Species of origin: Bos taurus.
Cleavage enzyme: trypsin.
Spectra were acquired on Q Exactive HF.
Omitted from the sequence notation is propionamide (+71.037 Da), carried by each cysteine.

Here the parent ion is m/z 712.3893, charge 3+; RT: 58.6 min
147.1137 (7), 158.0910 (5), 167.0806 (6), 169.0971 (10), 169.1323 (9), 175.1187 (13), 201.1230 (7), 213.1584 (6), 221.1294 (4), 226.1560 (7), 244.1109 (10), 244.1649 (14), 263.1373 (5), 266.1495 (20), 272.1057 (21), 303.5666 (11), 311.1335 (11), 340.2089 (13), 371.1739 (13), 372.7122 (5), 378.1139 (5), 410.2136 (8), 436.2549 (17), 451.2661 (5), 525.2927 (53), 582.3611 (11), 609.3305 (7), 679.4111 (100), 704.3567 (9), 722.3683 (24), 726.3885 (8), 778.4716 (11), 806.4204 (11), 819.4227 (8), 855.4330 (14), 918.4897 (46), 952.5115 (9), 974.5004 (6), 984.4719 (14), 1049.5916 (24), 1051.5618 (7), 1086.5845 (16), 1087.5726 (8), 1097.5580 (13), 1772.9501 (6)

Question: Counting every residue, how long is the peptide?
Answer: A total of 19 residues.

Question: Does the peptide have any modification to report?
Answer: No, none to report.

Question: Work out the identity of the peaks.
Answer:
147.11  y1
169.10  int PA
226.16  y2-H2O
244.11  int PC-CO
244.16  y2
266.15  int PAP
272.11  int PC
340.21  y6++
371.17  int PCV
410.21  b7++
436.25  int PPLQ
525.29  y9++
582.36  y5
609.33  y11++
679.41  y6
704.36  b6-H2O
722.37  b6
778.47  y7
806.42  y15-H2O++
819.42  b7
918.49  b8
952.51  y8
1049.59  y9
1086.58  b10

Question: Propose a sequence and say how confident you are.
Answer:
* KTYITDPVPAPCVPPLQPK, probability 99%
Probably mixed in: EAQLEEQFYLR, 2+, precursor 713.35. Ions: y1 175.12, y3 451.27, y5 726.39, y6 855.43, y7 984.47, y8 1097.56